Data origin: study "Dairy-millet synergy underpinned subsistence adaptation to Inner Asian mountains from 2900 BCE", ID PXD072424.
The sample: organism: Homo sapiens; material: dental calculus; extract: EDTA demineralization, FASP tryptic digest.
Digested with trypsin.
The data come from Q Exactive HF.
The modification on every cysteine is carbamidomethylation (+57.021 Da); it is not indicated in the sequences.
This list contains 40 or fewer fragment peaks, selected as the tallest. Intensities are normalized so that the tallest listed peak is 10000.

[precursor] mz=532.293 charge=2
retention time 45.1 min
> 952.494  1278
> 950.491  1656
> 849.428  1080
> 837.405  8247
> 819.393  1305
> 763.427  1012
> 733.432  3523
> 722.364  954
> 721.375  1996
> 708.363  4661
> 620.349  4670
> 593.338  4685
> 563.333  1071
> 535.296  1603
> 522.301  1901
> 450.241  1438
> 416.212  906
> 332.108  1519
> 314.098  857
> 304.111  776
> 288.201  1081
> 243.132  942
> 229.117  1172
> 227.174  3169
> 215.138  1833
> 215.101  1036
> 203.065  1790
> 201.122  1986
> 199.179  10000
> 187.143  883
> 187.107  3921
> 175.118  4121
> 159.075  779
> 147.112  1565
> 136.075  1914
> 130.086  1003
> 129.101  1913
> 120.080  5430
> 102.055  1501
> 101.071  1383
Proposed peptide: LLEN[Deamidated]ASFLR
Conf.: secure, 99%
Modified residues: deamidation on N4
Molecular formula: C48H78N12O15
Calculated monoisotopic mass: 1062.5710 Da
Share of listed intensity explained: 55%
Bonds covered: 7 of 8
Neutral mass: 1062.571 Da
Residues whose order the peaks leave open: S6-F7
Fragment ions:
ion	m/z
immonium E	102.055
immonium F	120.080
int(AS)	159.075
y_1+	175.118
a_2+	199.179
int(LE-CO)	215.138
b_2+	227.174
int(LE)	243.132
y_2+	288.201
y_4+	522.301
y_5+	593.338
y_6+	708.363
y_7-H2O+	819.393
y_7+	837.405
y_8+	950.491